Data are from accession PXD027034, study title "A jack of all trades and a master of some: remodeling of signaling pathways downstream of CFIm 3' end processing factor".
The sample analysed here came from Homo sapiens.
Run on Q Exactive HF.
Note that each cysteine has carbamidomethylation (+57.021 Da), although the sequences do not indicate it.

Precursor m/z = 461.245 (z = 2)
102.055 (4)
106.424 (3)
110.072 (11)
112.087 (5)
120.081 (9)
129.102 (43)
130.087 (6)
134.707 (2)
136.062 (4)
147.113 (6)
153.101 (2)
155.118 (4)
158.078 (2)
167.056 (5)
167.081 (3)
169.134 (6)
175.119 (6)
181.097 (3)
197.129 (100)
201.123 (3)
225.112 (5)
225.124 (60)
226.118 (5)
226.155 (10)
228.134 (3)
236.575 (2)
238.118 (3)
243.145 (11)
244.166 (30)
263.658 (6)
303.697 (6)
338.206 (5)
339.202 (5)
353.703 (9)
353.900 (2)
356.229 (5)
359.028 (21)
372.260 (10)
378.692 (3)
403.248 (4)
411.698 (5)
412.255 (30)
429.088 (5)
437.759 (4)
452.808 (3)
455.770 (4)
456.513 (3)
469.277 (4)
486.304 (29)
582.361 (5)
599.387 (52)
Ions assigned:
147.113	y1 +K
244.166	y2 +P
372.260	y3 +K
486.304	y4 +N
599.387	y5 +L
129.102	y1-H2O
130.087	y1-NH3
226.155	y2-H2O
469.277	y4-NH3
582.361	y5-NH3
225.124	b2-H3PO4
338.206	b3-H3PO4
339.202	b6-H3PO4(2+)
412.255	p-H3PO4(2+)
228.134	internal LN
243.145	internal NK
356.229	internal LNK
Shortlist: {"(ac)-S(ph)LLNKPK": 0.99}
Mods: acetylation on the N-terminus and phosphorylation on S1 | Formula: C38H69N10O14P | Share of listed intensity explained: 54% | Backbone bonds with an ion: 5 of 6 | Precursor neutral mass: 920.475 Da